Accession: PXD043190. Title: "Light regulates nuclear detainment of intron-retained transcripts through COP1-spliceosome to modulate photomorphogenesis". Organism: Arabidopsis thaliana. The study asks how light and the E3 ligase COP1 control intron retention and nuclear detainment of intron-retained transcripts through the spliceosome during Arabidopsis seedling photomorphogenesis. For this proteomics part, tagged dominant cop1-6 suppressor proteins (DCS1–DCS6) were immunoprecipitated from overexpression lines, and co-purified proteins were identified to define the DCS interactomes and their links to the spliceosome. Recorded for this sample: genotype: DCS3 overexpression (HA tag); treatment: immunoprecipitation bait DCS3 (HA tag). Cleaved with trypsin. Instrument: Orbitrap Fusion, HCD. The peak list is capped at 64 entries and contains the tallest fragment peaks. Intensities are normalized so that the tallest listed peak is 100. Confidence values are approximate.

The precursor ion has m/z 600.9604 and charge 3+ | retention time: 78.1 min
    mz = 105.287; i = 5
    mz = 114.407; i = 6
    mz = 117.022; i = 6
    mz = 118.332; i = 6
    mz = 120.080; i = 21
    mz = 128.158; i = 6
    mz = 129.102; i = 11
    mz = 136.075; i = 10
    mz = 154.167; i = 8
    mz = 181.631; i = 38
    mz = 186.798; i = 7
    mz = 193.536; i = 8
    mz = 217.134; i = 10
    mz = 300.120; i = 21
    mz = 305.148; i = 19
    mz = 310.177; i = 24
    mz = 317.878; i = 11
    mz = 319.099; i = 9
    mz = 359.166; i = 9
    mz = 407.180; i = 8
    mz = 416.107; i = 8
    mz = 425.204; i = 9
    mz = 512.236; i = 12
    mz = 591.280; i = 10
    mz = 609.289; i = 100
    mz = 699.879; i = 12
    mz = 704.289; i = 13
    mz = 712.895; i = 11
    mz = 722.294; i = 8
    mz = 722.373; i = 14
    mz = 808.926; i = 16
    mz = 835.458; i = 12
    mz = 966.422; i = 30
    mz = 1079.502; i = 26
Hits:
1. YKDEADPFLIPSDYK | 99%
PTMs: none
Calculated mass: 1799.8618 Da
Explained intensity: 65%
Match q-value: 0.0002
Source protein: (thale cress) hypothetical protein (At3g04470, A0A384KM82)
Ion assignments: [(609.29, "y5"), (966.42, "b8"), (1079.50, "b9"), (310.18, "y2"), (120.08, "F immonium"), (300.12, "int(PSD)"), (305.15, "y5^2+"), (722.37, "y6"), (704.29, "b6-H2O"), (835.46, "y7"), (512.24, "y4"), (129.10, "y1-H2O"), (136.08, "Y immonium"), (591.28, "y5-H2O"), (425.20, "y3"), (722.29, "b6")]